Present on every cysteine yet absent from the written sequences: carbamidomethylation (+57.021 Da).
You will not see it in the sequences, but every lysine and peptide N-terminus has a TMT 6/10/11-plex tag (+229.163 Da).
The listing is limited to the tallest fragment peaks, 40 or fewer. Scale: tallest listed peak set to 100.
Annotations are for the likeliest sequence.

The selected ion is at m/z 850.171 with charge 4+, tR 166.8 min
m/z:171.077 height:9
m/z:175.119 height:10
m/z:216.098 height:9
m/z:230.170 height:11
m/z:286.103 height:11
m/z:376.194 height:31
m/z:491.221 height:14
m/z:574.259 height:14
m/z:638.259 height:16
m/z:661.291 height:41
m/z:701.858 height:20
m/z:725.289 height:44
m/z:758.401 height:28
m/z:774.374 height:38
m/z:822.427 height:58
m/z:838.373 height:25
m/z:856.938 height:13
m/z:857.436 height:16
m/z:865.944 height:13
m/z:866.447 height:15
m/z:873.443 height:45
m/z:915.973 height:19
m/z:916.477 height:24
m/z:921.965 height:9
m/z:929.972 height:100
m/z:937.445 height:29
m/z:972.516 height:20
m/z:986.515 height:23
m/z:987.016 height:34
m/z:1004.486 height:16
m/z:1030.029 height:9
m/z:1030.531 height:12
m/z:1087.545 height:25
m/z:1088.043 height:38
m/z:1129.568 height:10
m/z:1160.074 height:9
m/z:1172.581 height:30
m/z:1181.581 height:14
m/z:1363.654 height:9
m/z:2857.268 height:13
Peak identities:
929.972 → b13++
822.427 → b11++
873.443 → y8-CH4SO
725.289 → y6
661.291 → y6-CH4SO
774.374 → y7-CH4SO
1088.043 → b16++ isotope
987.016 → b14++ isotope
376.194 → y3
1172.581 → b18-H2O++
937.445 → y8
758.401 → b10++
1087.545 → b16++
838.373 → y7
986.515 → b14++
701.858 → b9++
972.516 → y9-CH4SO
638.259 → y5
857.436 → b12-H2O++ isotope
1004.486 → b6
866.447 → b12++ isotope
1181.581 → b18++
491.221 → y4
574.259 → y5-CH4SO
856.938 → b12-H2O++
865.944 → b12++
1030.531 → b15++ isotope
230.170 → whole tag
175.119 → y1
216.098 → internal-QS
1030.029 → b15++
Peptide matches:
1. Q(-nh3)LYEEEIRELQSQISDTSVVLSM(ox)DNSR (prob. 65%)
Measured neutral mass: 3396.655 Da

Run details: Species: Homo sapiens. Sample conditions: material: lung tissue; clinical group: never-smoker lung adenocarcinoma without EGFR or ALK alteration; extract: tryptic peptides, high-pH reversed-phase fraction, global proteome; fraction: 10. The digestion used trypsin. Setup: Q Exactive, HCD.